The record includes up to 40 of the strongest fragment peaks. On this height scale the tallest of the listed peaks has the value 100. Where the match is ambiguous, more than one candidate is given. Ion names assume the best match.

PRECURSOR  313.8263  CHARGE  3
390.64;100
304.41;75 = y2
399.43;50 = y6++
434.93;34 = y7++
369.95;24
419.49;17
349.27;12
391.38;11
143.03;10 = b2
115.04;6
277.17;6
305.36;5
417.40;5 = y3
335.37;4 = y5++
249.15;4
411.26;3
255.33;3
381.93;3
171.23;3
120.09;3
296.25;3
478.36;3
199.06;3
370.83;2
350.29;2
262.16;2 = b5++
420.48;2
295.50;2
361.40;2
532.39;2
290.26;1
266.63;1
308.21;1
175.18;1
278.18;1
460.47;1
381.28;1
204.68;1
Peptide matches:
1. AAQHDLER, 0.99
Formula: C38H62N14O14 | Error: +0.1 ppm | Bond coverage: 5 of 7 | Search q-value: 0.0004 | Order not shown by the fragments: H4-D5, E7-R8

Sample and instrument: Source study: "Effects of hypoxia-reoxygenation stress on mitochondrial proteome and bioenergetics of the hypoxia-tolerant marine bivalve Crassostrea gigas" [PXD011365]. Biological source: Magallana gigas. Sample details: material: gill mitochondria. enzyme=trypsin. The spectra were recorded with CID fragmentation. Expect fragment mass errors of up to 0.5 m/z.